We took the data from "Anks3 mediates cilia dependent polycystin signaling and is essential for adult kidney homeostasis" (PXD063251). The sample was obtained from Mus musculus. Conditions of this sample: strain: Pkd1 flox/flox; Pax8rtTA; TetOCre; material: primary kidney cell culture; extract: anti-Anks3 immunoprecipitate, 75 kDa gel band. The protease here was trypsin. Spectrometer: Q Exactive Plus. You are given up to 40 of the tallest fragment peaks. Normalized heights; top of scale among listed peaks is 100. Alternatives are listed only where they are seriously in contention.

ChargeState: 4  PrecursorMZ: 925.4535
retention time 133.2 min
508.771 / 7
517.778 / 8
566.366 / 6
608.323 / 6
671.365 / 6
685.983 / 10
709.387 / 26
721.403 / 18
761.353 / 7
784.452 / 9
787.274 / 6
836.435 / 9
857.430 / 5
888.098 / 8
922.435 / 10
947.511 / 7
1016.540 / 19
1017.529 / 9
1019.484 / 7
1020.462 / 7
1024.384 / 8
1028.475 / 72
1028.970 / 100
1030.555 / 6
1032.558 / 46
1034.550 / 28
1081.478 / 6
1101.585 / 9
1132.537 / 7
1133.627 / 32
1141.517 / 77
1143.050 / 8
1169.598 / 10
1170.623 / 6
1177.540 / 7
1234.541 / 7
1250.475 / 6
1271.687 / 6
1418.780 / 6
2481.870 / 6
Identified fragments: 608.323 (y6) | 721.403 (y7 +L) | 836.435 (y8 +D) | 1032.558 (y10 +PV) | 1169.598 (y11 +H) | 922.435 (y17^2) | 1028.475 (y19^2 +PD) | 685.983 (y19^3) | 1141.517 (y21^2 +PE) | 761.353 (y21^3) | 671.365 (b7) | 784.452 (b8 +L) | 947.511 (b9 +Y) | 1034.550 (b10 +S) | 517.778 (b10^2) | 1133.627 (b11 +V) | 709.387 (b14^2 +VNA) | 1019.484 (y19-H2O^2) | 1016.540 (b10-H2O) | 1017.529 (b10-NH3) | 508.771 (b10-H2O^2) | 1028.970 (y19^2 iso1)
Possible peptides:
1. KLGDGSLLYSVVNAPEPDADEEETHPVDLSSLSSK (prob. 0.90)
Modifications: none | Formula: C159H252N40O61 | Precursor mass error: +0.1 ppm | Share of listed intensity explained: 81% | Bond coverage: 13 of 34 | Neutral mass: 3697.785 Da